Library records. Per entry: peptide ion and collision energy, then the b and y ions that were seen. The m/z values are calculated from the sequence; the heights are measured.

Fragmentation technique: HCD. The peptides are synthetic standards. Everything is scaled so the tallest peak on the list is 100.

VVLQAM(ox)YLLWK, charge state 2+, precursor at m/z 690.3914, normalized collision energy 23
147.113|12.0 (y1)
199.144|42.0 (b2)
312.228|15.0 (b3)
333.192|19.0 (y2)
440.287|9.0 (b4)
446.276|16.0 (y3)
511.324|6.0 (b5)
534.781|8.0 (y8^2)
559.360|4.0 (y4)
591.323|100.0 (y9^2)
640.857|7.0 (y10^2)
722.424|6.0 (y5)
821.423|3.0 (b7)
869.459|11.0 (y6)
934.507|8.0 (b8)
940.496|33.0 (y7)
1047.591|8.0 (b9)
1068.555|26.0 (y8)
1181.639|29.0 (y9)
1233.670|4.0 (b10)

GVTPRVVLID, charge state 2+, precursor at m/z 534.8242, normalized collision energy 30
134.045|10.0 (y1)
157.097|8.0 (b2)
247.129|24.0 (y2)
258.145|6.0 (b3)
355.221|5.0 (b7^2)
411.763|5.0 (b8^2)
468.305|2.0 (b9^2)
610.367|4.0 (b6)
709.436|21.0 (b7)
811.504|20.0 (y7)
822.520|100.0 (b8)
912.551|11.0 (y8)
935.604|8.0 (b9)

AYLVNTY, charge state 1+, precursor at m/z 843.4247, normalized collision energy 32
182.081|3.0 (y1)
235.108|100.0 (b2)
283.129|12.0 (y2)
348.192|79.0 (b3)
397.172|4.0 (y3)
447.260|6.0 (b4)
662.351|1.0 (b6)

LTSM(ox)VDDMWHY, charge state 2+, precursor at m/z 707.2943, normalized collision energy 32
182.081|41.0 (y1)
215.139|28.0 (b2)
319.140|100.0 (y2)
449.206|5.0 (b4)
505.219|21.0 (y3)
556.712|6.0 (y8^2)
636.260|16.0 (y4)
751.287|23.0 (y5)
866.314|63.0 (y6)
965.382|58.0 (y7)
1112.418|10.0 (y8)
1199.450|26.0 (y9)

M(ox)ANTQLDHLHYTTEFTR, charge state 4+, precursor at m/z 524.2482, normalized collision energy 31
175.119|16.0 (y1)
212.121|4.0 (y3^2)
219.080|13.0 (b2)
276.167|19.0 (y2)
327.166|7.0 (y5^2)
333.123|3.0 (b3)
423.235|66.0 (y3)
434.170|5.0 (b4)
435.551|6.0 (y10^3)
473.893|5.0 (y11^3)
481.222|4.0 (b12^3)
511.588|5.0 (y12^3)
520.745|9.0 (b9^2)
527.751|9.0 (y8^2)
552.278|56.0 (y4)
554.274|2.0 (y13^3)
562.229|4.0 (b5)
584.293|5.0 (y9^2)
587.957|11.0 (y14^3)
589.275|14.0 (b10^2)
625.971|3.0 (y15^3)
649.650|3.0 (y16^3)
652.823|19.0 (y10^2)
653.325|100.0 (y5)
670.806|3.0 (b11^2)
710.336|25.0 (y11^2)
721.330|2.0 (b12^2)
754.373|43.0 (y6)
766.878|22.0 (y12^2)
830.908|6.0 (y13^2)
881.431|10.0 (y14^2)
917.436|16.0 (y7)
927.399|3.0 (b8)
1040.483|6.0 (b9)
1054.495|16.0 (y8)
1167.579|5.0 (y9)

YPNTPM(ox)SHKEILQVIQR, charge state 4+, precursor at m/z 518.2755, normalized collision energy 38
175.119|44.0 (y1)
208.634|4.0 (y3^2)
261.123|12.0 (b2)
303.178|47.0 (y2)
416.262|100.0 (y3)
476.214|9.0 (b4)
515.330|88.0 (y4)
601.269|8.0 (b10^2)
643.389|39.0 (y5)
657.811|6.0 (b11^2)
714.353|3.0 (b12^2)
749.414|2.0 (y12^2)
756.473|11.0 (y6)
797.940|5.0 (y13^2)
869.557|6.0 (y7)
944.393|2.0 (b8)
998.599|9.0 (y8)
1126.694|4.0 (y9)

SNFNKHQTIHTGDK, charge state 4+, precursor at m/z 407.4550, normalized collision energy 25
147.113|30.0 (y1)
202.082|28.0 (b2)
210.608|9.0 (y4^2)
262.140|3.0 (y2)
279.138|11.0 (y5^2)
286.140|2.0 (b7^3)
319.161|12.0 (y3)
335.680|4.0 (y6^2)
346.177|4.0 (y9^3)
364.677|3.0 (b6^2)
386.203|7.0 (y7^2)
388.876|19.0 (y10^3)
403.204|65.0 (b10^3)
420.209|33.0 (y4)
426.890|20.0 (y11^3)
450.233|4.0 (y8^2)
455.893|2.0 (b12^3)
475.913|100.0 (y12^3)
479.230|9.0 (b8^2)
494.236|17.0 (b13^3)
513.927|23.0 (y13^3)
518.762|26.0 (y9^2)
535.773|5.0 (b9^2)
557.268|23.0 (y5)
582.810|14.0 (y10^2)
604.302|5.0 (b10^2)
639.831|15.0 (y11^2)
670.352|5.0 (y6)
713.365|4.0 (y12^2)
771.400|7.0 (y7)

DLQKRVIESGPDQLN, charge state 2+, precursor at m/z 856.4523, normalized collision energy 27
133.061|3.0 (y1)
229.118|9.0 (b2)
246.145|6.0 (y2)
357.177|9.0 (b3)
374.203|10.0 (y3)
535.304|2.0 (b9^2)
563.814|2.0 (b10^2)
586.283|11.0 (y5)
612.341|4.0 (b11^2)
641.373|8.0 (b5)
643.305|13.0 (y6)
669.854|65.0 (b12^2)
678.367|30.0 (y12^2)
730.337|12.0 (y7)
733.884|100.0 (b13^2)
740.441|12.0 (b6)
742.397|5.0 (y13^2)
790.426|76.0 (b14^2)
798.939|18.0 (y14^2)
853.525|41.0 (b7)
859.379|9.0 (y8)
982.568|39.0 (b8)
1069.600|17.0 (b9)
1126.621|17.0 (b10)
1223.674|3.0 (b11)
1227.633|4.0 (y11)
1338.701|14.0 (b12)
1355.728|3.0 (y12)

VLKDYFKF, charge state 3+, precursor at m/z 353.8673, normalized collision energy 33
166.086|76.0 (y1)
294.181|100.0 (y2)
424.221|18.0 (y6^2)
441.250|28.0 (y3)
604.313|17.0 (y4)
719.340|41.0 (y5)
847.435|26.0 (y6)

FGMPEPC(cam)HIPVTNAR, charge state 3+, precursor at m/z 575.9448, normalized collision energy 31
175.119|3.0 (y1)
205.097|25.0 (b2)
329.188|12.0 (y6^2)
336.138|4.0 (b3)
454.259|4.0 (y8^2)
461.247|7.0 (y4)
534.274|3.0 (y9^2)
560.315|3.0 (y5)
582.801|56.0 (y10^2)
647.322|4.0 (y11^2)
657.368|100.0 (y6)
695.848|37.0 (y12^2)
761.369|5.0 (y13^2)
770.452|12.0 (y7)
789.879|6.0 (y14^2)
907.511|11.0 (y8)
956.375|1.0 (b8)
1067.542|3.0 (y9)
1164.594|10.0 (y10)

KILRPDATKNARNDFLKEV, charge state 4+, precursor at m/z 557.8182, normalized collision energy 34
118.086|44.4 (y1)
242.186|27.8 (b2)
247.129|16.7 (y2)
362.229|11.1 (b6^2)
375.224|33.3 (y3)
511.371|5.6 (b4)
512.319|5.6 (b9^2)
531.966|77.8 (b14^3)
580.988|44.4 (b15^3)
603.317|5.6 (y10^2)
618.683|50.0 (b16^3)
661.381|11.1 (b17^3)
663.029|44.4 (y17^3)
667.365|5.6 (y11^2)
700.724|44.4 (y18^3)
704.396|16.7 (b18^3)
723.451|16.7 (b6)
750.403|27.8 (y6)
753.407|5.6 (y13^2)
797.445|61.1 (b14^2)
870.979|100.0 (b15^2)
895.536|5.6 (b8)
927.521|72.2 (b16^2)